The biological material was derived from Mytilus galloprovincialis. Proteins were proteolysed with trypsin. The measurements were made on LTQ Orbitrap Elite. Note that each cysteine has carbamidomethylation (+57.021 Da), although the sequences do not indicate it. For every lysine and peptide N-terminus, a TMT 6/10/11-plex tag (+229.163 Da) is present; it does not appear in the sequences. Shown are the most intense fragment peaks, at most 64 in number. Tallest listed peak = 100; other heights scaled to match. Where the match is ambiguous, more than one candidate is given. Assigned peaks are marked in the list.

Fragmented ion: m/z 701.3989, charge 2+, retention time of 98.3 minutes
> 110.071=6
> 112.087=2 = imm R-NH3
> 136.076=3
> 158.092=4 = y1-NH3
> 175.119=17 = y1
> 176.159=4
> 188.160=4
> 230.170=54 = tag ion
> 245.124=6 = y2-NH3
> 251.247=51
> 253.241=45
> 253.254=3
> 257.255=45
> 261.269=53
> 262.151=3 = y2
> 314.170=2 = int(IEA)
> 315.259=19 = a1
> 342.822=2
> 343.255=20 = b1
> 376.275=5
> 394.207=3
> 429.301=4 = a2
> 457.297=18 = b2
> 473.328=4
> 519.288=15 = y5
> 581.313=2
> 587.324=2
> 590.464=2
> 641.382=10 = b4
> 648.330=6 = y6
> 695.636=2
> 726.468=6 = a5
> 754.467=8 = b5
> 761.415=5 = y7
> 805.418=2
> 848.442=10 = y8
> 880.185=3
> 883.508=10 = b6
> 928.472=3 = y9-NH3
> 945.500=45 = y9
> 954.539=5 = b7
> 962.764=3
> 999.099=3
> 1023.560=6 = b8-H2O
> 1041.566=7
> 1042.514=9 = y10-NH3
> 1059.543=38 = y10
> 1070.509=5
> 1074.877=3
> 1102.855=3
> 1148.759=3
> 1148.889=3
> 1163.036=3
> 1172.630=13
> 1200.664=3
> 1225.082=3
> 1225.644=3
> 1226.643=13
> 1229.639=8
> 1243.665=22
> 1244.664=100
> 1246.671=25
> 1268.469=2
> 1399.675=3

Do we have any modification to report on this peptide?
Modifications to report: none.

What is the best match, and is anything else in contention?
LNPSIEASVSR, almost certain, 99%

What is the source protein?
Non-homologous end-joining factor 1 (MGAL_10B068225, A0A8B6CY54), residues 15 to 25 (not unique: other genes encoding it, 1).